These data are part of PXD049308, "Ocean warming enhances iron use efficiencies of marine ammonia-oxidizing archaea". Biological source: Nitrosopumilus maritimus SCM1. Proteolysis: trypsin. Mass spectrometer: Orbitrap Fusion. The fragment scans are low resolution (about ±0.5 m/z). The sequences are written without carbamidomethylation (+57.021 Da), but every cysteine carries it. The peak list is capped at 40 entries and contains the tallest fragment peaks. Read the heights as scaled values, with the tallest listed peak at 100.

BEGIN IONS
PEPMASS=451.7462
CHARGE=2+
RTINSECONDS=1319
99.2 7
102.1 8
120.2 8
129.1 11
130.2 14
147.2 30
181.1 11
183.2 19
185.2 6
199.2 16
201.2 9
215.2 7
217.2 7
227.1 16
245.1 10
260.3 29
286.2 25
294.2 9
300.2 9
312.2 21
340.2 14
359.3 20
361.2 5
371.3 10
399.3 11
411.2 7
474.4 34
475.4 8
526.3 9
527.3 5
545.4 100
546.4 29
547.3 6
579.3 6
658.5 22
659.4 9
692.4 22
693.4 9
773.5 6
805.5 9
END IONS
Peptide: EDIADVIK
P(correct): 99%
Chemical formula: C39H67N9O15
Precursor mass error: +2.4 ppm
Bonds covered: 7 of 7
Organism: Nitrosopumilus maritimus
Neutral mass: 901.478 Da
Ions assigned:
  102.1 a1
  129.1 y1-H2O
  130.2 y1-NH3
  147.2 y1
  217.2 a2
  227.1 b2-H2O
  245.1 b2
  260.3 y2
  340.2 b3-H2O
  359.3 y3
  411.2 b4-H2O
  474.4 y4
  475.4 y4+i
  526.3 b5-H2O
  545.4 y5
  546.4 y5+i
  658.5 y6
  659.4 y6+i
  773.5 y7